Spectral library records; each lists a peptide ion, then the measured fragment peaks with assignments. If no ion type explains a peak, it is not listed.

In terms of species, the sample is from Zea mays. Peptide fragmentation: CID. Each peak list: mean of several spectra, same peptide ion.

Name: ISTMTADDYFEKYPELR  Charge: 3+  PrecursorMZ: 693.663
173.132 / 0.61 = a2
284.157 / 0.97 = b3-18
288.205 / 1.00 = y2
514.298 / 1.00 = y4
677.373 / 0.73 = y5
737.848 / 0.36 = y11^2+
773.368 / 0.73 = y12^2+
774.353 / 0.24 = b13-18^2+
805.462 / 0.73 = y6
823.878 / 0.24 = y13^2+
889.390 / 0.47 = y14^2+
934.496 / 0.50 = y7
939.914 / 0.50 = y15^2+
983.474 / 0.61 = y16^2+
1081.588 / 0.74 = y8
Certainty: confident